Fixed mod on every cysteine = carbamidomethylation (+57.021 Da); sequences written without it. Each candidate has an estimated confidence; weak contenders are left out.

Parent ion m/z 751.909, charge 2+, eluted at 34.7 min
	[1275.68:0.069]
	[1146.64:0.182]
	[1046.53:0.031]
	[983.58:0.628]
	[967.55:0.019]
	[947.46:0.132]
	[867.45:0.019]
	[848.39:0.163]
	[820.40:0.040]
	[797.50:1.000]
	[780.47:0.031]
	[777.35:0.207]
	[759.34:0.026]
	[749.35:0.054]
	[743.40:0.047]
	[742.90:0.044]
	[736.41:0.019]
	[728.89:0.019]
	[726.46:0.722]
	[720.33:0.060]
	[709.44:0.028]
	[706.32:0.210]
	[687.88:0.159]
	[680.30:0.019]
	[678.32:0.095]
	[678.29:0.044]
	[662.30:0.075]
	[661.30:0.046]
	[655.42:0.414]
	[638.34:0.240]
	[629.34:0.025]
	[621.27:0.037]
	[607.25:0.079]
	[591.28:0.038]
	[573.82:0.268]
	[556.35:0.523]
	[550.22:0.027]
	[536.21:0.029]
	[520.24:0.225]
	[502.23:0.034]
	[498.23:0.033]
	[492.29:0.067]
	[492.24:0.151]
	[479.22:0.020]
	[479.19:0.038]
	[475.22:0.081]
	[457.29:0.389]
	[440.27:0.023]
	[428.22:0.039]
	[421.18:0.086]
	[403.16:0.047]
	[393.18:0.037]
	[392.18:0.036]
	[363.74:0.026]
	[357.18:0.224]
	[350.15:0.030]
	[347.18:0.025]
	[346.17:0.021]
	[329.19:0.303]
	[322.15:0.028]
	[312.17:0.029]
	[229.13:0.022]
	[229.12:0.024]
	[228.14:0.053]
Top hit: GAVEYWAAVVKPGR
ID confidence: very high
Theoretical neutral mass: 1501.8041 Da | Bonds covered: 10 of 13 | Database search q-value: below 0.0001
Peak assignments: 228.14 = b3, 312.17 = y3-NH3, 322.15 = internal-YW-CO, 329.19 = y3, 350.15 = internal-YW, 357.18 = b4, 363.74 = y7^2+, 392.18 = internal-VEY, 457.29 = y4, 479.19 = internal-EYW, 492.24 = a5, 492.29 = y9^2+, 502.23 = b5-H2O, 520.24 = b5, 556.35 = y5, 573.82 = y10^2+, 629.34 = y11-H2O^2+, 638.34 = y11^2+, 655.42 = y6, 678.32 = a6, 687.88 = y12^2+, 706.32 = b6, 709.44 = y7-NH3, 726.46 = y7, 742.90 = parent-H2O^2+, 743.40 = parent-H2O^2+ iso1, 759.34 = b7-H2O, 777.35 = b7, 780.47 = y8-NH3, 797.50 = y8, 820.40 = a8, 848.39 = b8, 947.46 = b9, 983.58 = y9, 1046.53 = b10, 1146.64 = y10, 1275.68 = y11

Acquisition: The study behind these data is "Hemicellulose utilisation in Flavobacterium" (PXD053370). Species of origin: Flavobacterium sp. F52. Experimental condition: material: whole cells; medium: minimal A medium with glucose. The enzyme used for digestion was trypsin. Run on Orbitrap Fusion.